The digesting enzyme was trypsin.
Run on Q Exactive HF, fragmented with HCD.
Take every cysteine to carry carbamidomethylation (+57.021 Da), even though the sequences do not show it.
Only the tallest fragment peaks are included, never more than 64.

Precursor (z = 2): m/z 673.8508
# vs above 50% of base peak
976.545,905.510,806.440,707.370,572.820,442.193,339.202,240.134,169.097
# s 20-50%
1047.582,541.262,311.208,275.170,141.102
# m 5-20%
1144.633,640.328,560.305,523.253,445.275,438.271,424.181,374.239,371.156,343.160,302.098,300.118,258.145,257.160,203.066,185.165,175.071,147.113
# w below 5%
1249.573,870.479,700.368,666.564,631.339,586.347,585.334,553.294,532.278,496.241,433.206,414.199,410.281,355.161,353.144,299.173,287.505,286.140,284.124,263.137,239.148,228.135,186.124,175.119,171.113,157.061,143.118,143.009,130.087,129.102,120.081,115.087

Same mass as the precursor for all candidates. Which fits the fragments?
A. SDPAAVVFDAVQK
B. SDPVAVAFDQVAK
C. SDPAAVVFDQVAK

A

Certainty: near certain, 99%
Annotated peaks: 147.11 is y1 | 275.17 is y2 | 374.24 is y3 | 445.28 is y4 | 560.31 is y5 | 707.37 is y6 | 806.44 is y7 | 905.51 is y8 | 976.55 is y9 | 1047.58 is y10 | 1144.63 is y11 | 572.82 is y11^2 | 203.07 is b2 | 300.12 is b3 | 371.16 is b4 | 442.19 is b5 | 541.26 is b6 | 640.33 is b7 | 129.10 is y1-H2O | 130.09 is y1-NH3 | 257.16 is y2-H2O | 258.15 is y2-NH3 | 353.14 is b4-H2O | 424.18 is b5-H2O | 523.25 is b6-H2O | 175.07 is a2 | 343.16 is a4 | 414.20 is a5 | 141.10 is PA-CO internal | 143.12 is AV-CO internal | 169.10 is PA internal | 171.11 is AV internal | 228.14 is VQ internal | 240.13 is PAA internal | 284.12 is DPA internal | 286.14 is DAV internal | 299.17 is AVQ internal | 339.20 is PAAV internal | 355.16 is DPAA internal | 433.21 is VFDA internal | 438.27 is PAAVV internal | 120.08 is imm. F